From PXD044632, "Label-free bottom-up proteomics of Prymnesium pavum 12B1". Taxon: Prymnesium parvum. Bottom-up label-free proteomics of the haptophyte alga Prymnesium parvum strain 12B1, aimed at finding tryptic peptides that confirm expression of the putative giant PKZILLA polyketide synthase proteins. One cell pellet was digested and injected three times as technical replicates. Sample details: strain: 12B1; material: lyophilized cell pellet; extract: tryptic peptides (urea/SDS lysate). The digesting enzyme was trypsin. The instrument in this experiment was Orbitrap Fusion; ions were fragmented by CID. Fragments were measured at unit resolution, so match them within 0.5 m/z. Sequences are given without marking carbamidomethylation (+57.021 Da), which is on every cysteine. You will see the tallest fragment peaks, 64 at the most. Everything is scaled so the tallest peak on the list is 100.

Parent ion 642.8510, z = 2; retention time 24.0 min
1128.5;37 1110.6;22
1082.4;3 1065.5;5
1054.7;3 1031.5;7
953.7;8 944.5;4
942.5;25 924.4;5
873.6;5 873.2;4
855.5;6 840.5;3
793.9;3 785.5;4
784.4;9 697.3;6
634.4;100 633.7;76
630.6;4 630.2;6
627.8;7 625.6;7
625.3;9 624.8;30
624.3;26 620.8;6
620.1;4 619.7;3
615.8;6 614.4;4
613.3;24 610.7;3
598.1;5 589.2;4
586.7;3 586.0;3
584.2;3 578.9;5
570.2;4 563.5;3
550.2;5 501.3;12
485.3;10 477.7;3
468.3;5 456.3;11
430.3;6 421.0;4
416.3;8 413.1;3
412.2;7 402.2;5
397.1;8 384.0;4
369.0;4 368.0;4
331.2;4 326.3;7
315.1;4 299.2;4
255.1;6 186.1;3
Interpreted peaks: 326.3 -> y3-NH3, 430.3 -> y4, 501.3 -> y5, 633.7 -> parent-H2O++, 784.4 -> b8, 785.5 -> b8 13C, 873.6 -> y9, 924.4 -> b10-H2O, 942.5 -> b10, 944.5 -> y10, 1031.5 -> y11, 1110.6 -> b12, 1128.5 -> y12
Best candidate: RPSASVVSASPAR
Probability correct: 99%
PTMs: none | Precursor error: -5.6 ppm | Explained intensity: 35% | Bond coverage: 8 of 12 | From protein: ATP-grasp domain-containing protein (AB1Y20_018302, A0AB34JRC0) | Position in protein: 53-65 | Observed mass: 1283.687 Da | Order taken from the database: S5-S8, P11-A12